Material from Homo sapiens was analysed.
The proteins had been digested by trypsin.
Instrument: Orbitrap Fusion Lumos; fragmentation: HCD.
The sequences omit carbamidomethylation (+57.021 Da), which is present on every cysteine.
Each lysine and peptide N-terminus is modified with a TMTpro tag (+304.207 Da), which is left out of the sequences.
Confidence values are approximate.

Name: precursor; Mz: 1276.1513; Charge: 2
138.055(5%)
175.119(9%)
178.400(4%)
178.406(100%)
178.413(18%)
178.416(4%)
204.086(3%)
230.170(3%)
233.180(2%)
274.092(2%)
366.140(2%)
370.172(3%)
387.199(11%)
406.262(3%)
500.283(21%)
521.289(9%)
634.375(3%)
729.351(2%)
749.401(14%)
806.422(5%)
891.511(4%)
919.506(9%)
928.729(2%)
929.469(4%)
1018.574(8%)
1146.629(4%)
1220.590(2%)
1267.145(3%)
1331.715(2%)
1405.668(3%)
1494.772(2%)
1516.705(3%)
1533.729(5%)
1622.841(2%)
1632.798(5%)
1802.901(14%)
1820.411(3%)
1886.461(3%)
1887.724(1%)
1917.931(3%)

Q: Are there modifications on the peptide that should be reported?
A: No modification to report.

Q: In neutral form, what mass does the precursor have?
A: From (m/z − 1.00728) × 2 we get 2550.288 Da.

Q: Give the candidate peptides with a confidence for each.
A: TDLDGLVQQGYQSLNDIPDR
Probability: 99%

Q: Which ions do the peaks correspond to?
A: y1 175.119, y3-17 370.172, y3 387.199, b1 406.262, y4 500.283, b2 521.289, b3 634.375, y6 729.351, b4 749.401, b5 806.422, a6 891.511, b6 919.506, y8 929.469, b7 1018.574, b8 1146.629, y10 1220.590, precursor-18^2 1267.145, b10 1331.715, y12 1405.668, b11 1494.772, y13-17 1516.705, y13 1533.729, b12 1622.841, y14 1632.798, y16 1802.901, y17 1917.931

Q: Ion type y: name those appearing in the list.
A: y1, y3, y4, y6, y8, y10, y12, y13, y14, y16 and y17.